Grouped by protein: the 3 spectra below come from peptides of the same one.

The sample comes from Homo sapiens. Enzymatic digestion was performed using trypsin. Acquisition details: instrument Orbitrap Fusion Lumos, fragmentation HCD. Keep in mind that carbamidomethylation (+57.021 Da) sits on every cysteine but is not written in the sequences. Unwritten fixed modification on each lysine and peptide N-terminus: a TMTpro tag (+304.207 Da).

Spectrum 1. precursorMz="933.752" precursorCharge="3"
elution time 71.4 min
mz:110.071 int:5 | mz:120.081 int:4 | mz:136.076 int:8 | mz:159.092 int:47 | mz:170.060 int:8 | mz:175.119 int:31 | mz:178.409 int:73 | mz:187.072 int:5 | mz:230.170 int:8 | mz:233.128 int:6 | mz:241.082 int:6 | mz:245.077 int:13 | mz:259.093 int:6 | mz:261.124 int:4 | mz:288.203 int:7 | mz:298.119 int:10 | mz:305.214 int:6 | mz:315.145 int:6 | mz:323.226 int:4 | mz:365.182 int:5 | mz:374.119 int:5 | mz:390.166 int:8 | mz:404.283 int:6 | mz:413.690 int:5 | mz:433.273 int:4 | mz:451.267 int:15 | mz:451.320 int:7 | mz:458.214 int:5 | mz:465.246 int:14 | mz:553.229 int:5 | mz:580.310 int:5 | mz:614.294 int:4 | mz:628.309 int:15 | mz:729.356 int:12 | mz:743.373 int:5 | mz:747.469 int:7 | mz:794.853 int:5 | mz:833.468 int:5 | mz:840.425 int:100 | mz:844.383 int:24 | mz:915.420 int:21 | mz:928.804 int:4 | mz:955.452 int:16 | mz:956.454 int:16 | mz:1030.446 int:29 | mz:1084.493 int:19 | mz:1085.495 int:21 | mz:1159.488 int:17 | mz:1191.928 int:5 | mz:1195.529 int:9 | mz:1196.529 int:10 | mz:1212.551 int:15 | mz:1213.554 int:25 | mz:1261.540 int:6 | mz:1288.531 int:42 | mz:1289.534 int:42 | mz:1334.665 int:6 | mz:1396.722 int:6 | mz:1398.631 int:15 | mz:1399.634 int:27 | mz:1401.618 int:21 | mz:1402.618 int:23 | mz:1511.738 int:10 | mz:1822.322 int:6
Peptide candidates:
1. CYTDADEELWQEDPYEYIR - 99%
Labelled peaks:
mz:110.071 int:5 "unassigned" | mz:120.081 int:4 "unassigned" | mz:136.076 int:8 "imm(Y)" | mz:159.092 int:47 "imm(W)" | mz:170.060 int:8 "unassigned" | mz:175.119 int:31 "y1" | mz:178.409 int:73 "unassigned" | mz:187.072 int:5 "DA internal" | mz:230.170 int:8 "unassigned" | mz:233.128 int:6 "PY-28 internal" | mz:241.082 int:6 "EE-18 internal" | mz:245.077 int:13 "DE internal" | mz:259.093 int:6 "EE internal" | mz:261.124 int:4 "PY internal" | mz:288.203 int:7 "y2" | mz:298.119 int:10 "unassigned" | mz:305.214 int:6 "cleaved tag" | mz:315.145 int:6 "WQ internal" | mz:323.226 int:4 "unassigned" | mz:365.182 int:5 "unassigned" | mz:374.119 int:5 "DEE internal" | mz:390.166 int:8 "PYE internal" | mz:404.283 int:6 "unassigned" | mz:413.690 int:5 "unassigned" | mz:433.273 int:4 "unassigned" | mz:451.267 int:15 "y3" | mz:451.320 int:7 "unassigned" | mz:458.214 int:5 "unassigned" | mz:465.246 int:14 "b1" | mz:553.229 int:5 "PYEY internal" | mz:580.310 int:5 "y4" | mz:614.294 int:4 "unassigned" | mz:628.309 int:15 "b2" | mz:729.356 int:12 "b3" | mz:743.373 int:5 "y5" | mz:747.469 int:7 "unassigned" | mz:794.853 int:5 "unassigned" | mz:833.468 int:5 "unassigned" | mz:840.425 int:100 "y6" | mz:844.383 int:24 "b4" | mz:915.420 int:21 "b5" | mz:928.804 int:4 "unassigned" | mz:955.452 int:16 "y7" | mz:956.454 int:16 "y7 isotope" | mz:1030.446 int:29 "b6" | mz:1084.493 int:19 "y8" | mz:1085.495 int:21 "y8 isotope" | mz:1159.488 int:17 "b7" | mz:1191.928 int:5 "unassigned" | mz:1195.529 int:9 "y9-17" | mz:1196.529 int:10 "y9-17 isotope" | mz:1212.551 int:15 "y9" | mz:1213.554 int:25 "unassigned" | mz:1261.540 int:6 "unassigned" | mz:1288.531 int:42 "b8" | mz:1289.534 int:42 "b8 isotope" | mz:1334.665 int:6 "unassigned" | mz:1396.722 int:6 "unassigned" | mz:1398.631 int:15 "y10" | mz:1399.634 int:27 "unassigned" | mz:1401.618 int:21 "b9" | mz:1402.618 int:23 "b9 isotope" | mz:1511.738 int:10 "unassigned" | mz:1822.322 int:6 "unassigned"

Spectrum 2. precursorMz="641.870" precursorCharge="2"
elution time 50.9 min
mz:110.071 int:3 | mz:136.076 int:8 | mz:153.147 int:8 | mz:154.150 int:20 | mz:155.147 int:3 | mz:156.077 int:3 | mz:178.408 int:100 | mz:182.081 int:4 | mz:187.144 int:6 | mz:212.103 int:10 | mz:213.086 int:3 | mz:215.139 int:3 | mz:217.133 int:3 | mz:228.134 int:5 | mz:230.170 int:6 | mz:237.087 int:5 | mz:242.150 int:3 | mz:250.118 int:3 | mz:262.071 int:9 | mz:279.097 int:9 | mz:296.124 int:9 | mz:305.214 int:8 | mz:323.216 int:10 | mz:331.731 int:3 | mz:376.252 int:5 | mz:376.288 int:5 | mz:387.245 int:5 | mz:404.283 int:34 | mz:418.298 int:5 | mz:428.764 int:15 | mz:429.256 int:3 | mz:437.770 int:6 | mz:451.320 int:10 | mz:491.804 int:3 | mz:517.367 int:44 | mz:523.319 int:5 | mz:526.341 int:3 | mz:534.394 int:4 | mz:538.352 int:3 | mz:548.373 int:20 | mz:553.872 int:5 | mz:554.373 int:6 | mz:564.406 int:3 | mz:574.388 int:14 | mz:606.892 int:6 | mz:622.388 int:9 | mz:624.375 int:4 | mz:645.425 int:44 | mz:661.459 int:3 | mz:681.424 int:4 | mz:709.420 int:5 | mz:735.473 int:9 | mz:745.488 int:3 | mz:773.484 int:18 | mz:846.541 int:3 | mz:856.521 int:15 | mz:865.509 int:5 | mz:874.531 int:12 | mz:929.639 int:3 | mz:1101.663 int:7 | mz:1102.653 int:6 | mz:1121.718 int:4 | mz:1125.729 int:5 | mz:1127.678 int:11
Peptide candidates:
1. VLQQTLNY - 99%
Labelled peaks:
mz:110.071 int:3 "unassigned" | mz:136.076 int:8 "imm(Y)" | mz:153.147 int:8 "unassigned" | mz:154.150 int:20 "unassigned" | mz:155.147 int:3 "unassigned" | mz:156.077 int:3 "unassigned" | mz:178.408 int:100 "unassigned" | mz:182.081 int:4 "y1" | mz:187.144 int:6 "unassigned" | mz:212.103 int:10 "unassigned" | mz:213.086 int:3 "unassigned" | mz:215.139 int:3 "unassigned" | mz:217.133 int:3 "unassigned" | mz:228.134 int:5 "unassigned" | mz:230.170 int:6 "unassigned" | mz:237.087 int:5 "unassigned" | mz:242.150 int:3 "unassigned" | mz:250.118 int:3 "unassigned" | mz:262.071 int:9 "unassigned" | mz:279.097 int:9 "y2-17" | mz:296.124 int:9 "y2" | mz:305.214 int:8 "cleaved tag" | mz:323.216 int:10 "unassigned" | mz:331.731 int:3 "unassigned" | mz:376.252 int:5 "unassigned" | mz:376.288 int:5 "a1" | mz:387.245 int:5 "unassigned" | mz:404.283 int:34 "b1" | mz:418.298 int:5 "unassigned" | mz:428.764 int:15 "unassigned" | mz:429.256 int:3 "unassigned" | mz:437.770 int:6 "unassigned" | mz:451.320 int:10 "unassigned" | mz:491.804 int:3 "unassigned" | mz:517.367 int:44 "b2" | mz:523.319 int:5 "unassigned" | mz:526.341 int:3 "unassigned" | mz:534.394 int:4 "unassigned" | mz:538.352 int:3 "unassigned" | mz:548.373 int:20 "unassigned" | mz:553.872 int:5 "unassigned" | mz:554.373 int:6 "unassigned" | mz:564.406 int:3 "unassigned" | mz:574.388 int:14 "unassigned" | mz:606.892 int:6 "unassigned" | mz:622.388 int:9 "unassigned" | mz:624.375 int:4 "unassigned" | mz:645.425 int:44 "b3" | mz:661.459 int:3 "unassigned" | mz:681.424 int:4 "unassigned" | mz:709.420 int:5 "unassigned" | mz:735.473 int:9 "unassigned" | mz:745.488 int:3 "a4" | mz:773.484 int:18 "b4" | mz:846.541 int:3 "a5" | mz:856.521 int:15 "b5-18" | mz:865.509 int:5 "unassigned" | mz:874.531 int:12 "b5" | mz:929.639 int:3 "unassigned" | mz:1101.663 int:7 "b7" | mz:1102.653 int:6 "unassigned" | mz:1121.718 int:4 "unassigned" | mz:1125.729 int:5 "unassigned" | mz:1127.678 int:11 "unassigned"

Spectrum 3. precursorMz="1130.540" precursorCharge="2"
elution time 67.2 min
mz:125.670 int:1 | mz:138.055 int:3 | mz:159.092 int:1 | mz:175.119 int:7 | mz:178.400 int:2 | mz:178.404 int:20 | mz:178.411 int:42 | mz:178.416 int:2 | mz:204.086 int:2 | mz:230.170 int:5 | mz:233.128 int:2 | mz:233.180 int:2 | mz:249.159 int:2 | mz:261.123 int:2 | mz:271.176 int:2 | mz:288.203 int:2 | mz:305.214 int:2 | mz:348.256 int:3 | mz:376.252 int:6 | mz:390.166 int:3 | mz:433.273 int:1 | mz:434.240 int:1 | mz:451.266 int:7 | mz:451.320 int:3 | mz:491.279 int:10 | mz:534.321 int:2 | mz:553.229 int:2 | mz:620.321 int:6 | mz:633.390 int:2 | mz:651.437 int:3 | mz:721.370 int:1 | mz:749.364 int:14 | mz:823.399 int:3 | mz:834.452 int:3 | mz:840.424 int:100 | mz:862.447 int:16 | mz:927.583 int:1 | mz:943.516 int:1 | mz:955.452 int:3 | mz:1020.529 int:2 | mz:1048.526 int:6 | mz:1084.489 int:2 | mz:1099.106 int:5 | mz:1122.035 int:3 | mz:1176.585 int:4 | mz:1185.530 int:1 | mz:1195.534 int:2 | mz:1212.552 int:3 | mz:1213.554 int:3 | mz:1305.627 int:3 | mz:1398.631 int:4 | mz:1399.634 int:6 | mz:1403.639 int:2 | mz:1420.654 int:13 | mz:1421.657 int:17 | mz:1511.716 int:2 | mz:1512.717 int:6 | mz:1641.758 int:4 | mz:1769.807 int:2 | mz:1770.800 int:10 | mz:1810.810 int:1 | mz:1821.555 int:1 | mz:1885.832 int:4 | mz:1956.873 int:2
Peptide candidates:
1. ADEELWQEDPYEYIR - 99%
Labelled peaks:
mz:125.670 int:1 "unassigned" | mz:138.055 int:3 "unassigned" | mz:159.092 int:1 "imm(W)" | mz:175.119 int:7 "y1" | mz:178.400 int:2 "unassigned" | mz:178.404 int:20 "unassigned" | mz:178.411 int:42 "unassigned" | mz:178.416 int:2 "unassigned" | mz:204.086 int:2 "unassigned" | mz:230.170 int:5 "unassigned" | mz:233.128 int:2 "PY-28 internal" | mz:233.180 int:2 "unassigned" | mz:249.159 int:2 "unassigned" | mz:261.123 int:2 "PY internal" | mz:271.176 int:2 "y2-17" | mz:288.203 int:2 "y2" | mz:305.214 int:2 "cleaved tag" | mz:348.256 int:3 "a1" | mz:376.252 int:6 "b1" | mz:390.166 int:3 "PYE internal" | mz:433.273 int:1 "unassigned" | mz:434.240 int:1 "y3-17" | mz:451.266 int:7 "y3" | mz:451.320 int:3 "unassigned" | mz:491.279 int:10 "b2" | mz:534.321 int:2 "unassigned" | mz:553.229 int:2 "PYEY internal" | mz:620.321 int:6 "b3" | mz:633.390 int:2 "unassigned" | mz:651.437 int:3 "unassigned" | mz:721.370 int:1 "a4" | mz:749.364 int:14 "b4" | mz:823.399 int:3 "y6-17" | mz:834.452 int:3 "a5" | mz:840.424 int:100 "y6" | mz:862.447 int:16 "b5" | mz:927.583 int:1 "unassigned" | mz:943.516 int:1 "unassigned" | mz:955.452 int:3 "y7" | mz:1020.529 int:2 "a6" | mz:1048.526 int:6 "b6" | mz:1084.489 int:2 "y8" | mz:1099.106 int:5 "unassigned" | mz:1122.035 int:3 "p-17^2" | mz:1176.585 int:4 "b7" | mz:1185.530 int:1 "unassigned" | mz:1195.534 int:2 "y9-17" | mz:1212.552 int:3 "y9" | mz:1213.554 int:3 "y9 isotope" | mz:1305.627 int:3 "b8" | mz:1398.631 int:4 "y10" | mz:1399.634 int:6 "y10 isotope" | mz:1403.639 int:2 "b9-17" | mz:1420.654 int:13 "b9" | mz:1421.657 int:17 "b9 isotope" | mz:1511.716 int:2 "y11" | mz:1512.717 int:6 "unassigned" | mz:1641.758 int:4 "unassigned" | mz:1769.807 int:2 "y13" | mz:1770.800 int:10 "unassigned" | mz:1810.810 int:1 "unassigned" | mz:1821.555 int:1 "unassigned" | mz:1885.832 int:4 "unassigned" | mz:1956.873 int:2 "unassigned"

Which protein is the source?
Importin-7 (IPO7, O95373).

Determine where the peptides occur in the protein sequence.
VLQQTLNY (321-328), CYTDADEELWQEDPYEYIR (359-377), ADEELWQEDPYEYIR (363-377).

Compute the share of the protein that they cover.
Coverage: 27 of 1038 residues, 3%.